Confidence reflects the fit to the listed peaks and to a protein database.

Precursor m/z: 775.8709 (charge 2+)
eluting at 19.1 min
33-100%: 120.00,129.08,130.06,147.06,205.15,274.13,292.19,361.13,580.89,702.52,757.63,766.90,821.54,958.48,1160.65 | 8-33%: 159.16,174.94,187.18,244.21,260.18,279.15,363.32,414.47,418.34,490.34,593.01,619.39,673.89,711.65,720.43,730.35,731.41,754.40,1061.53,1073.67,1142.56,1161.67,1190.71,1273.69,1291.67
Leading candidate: FGSVSDHTTEETLK
Probability: 0.99
Elemental formula: C66H103N17O26
Precursor error: +0.8 ppm
Cleavages seen: 13 of 13
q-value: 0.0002
Source protein: Threonine synthase (thrC, P57289)
Measured neutral mass: 1549.727 Da
Residues whose order the peaks leave open: none
Annotation: 147.06 -> y(1) | 260.18 -> y(2) | 361.13 -> y(3) | 490.34 -> y(4) | 619.39 -> y(5) | 720.43 -> y(6) | 821.54 -> y(7) | 958.48 -> y(8) | 1073.67 -> y(9) | 1160.65 -> y(10) | 580.89 -> y(10)++ | 673.89 -> y(12)++ | 702.52 -> y(13)++ | 205.15 -> b(2) | 292.19 -> b(3) | 593.01 -> b(6) | 730.35 -> b(7) | 1061.53 -> b(10) | 1190.71 -> b(11) | 1291.67 -> b(12) | 129.08 -> y(1)-H2O | 1142.56 -> y(10)-H2O | 187.18 -> b(2)-H2O | 274.13 -> b(3)-H2O | 363.32 -> a(4) | 766.90 -> p-H2O++ | 1161.67 -> y(10) M+1

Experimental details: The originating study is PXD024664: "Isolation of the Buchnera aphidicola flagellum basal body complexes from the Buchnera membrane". The sample was sourced from Buchnera aphidicola str. APS (Acyrthosiphon pisum). Recorded for this sample: strain: APS (symbiont of Acyrthosiphon pisum); material: Buchnera cells isolated from pea aphids; host: Acyrthosiphon pisum line LSR1, 4th instar. The proteins were cleaved with trypsin. MS used: Orbitrap Fusion. MS2 resolution: low (0.5 m/z tolerance).